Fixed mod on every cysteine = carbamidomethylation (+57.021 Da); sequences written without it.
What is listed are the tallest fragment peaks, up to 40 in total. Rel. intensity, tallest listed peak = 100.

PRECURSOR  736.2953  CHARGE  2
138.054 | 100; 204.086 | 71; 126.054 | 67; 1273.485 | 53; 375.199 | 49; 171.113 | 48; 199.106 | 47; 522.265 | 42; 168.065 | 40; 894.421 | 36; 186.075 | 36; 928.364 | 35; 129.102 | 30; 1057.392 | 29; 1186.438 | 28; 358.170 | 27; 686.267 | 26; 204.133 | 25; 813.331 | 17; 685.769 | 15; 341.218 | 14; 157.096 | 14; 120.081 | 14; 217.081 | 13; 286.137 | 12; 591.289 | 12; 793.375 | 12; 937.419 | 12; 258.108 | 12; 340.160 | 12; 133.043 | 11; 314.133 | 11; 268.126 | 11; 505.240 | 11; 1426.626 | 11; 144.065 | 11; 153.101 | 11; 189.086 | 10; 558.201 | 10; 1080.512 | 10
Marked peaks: 120.08 [immonium F], 129.10 [y(1)-H2O], 133.04 [immonium C(cam)], 171.11 [a(2)], 189.09 [internal SE-CO], 199.11 [b(2)], 204.13 [y(2)], 217.08 [internal SE], 268.13 [b(3)-H2O], 286.14 [b(3)], 314.13 [internal PSE], 358.17 [y(4)-NH3], 375.20 [y(4)], 505.24 [y(5)-NH3], 522.27 [y(5)], 558.20 [internal PSEED], 685.77 [y(12)++], 813.33 [y(7)], 928.36 [y(8)], 1057.39 [y(9)], 1186.44 [y(10)], 1273.49 [y(11)]
Sequence: TPSEEDCMFGNGK
Chance of being right: 99%
Next best: n/a
PTMs: only the fixed ones
Elemental formula: C59H90N16O24S2
Backbone bonds with an ion: 9 of 12
Taxon: Homo sapiens
Neutral mass: 1470.576 Da

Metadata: The sample was obtained from Homo sapiens. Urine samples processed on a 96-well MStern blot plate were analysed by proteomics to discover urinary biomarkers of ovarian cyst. Sample conditions: material: urine; method: MStern blot, Q Exactive, 75 min gradient, DDA. Peptide fragmentation: HCD.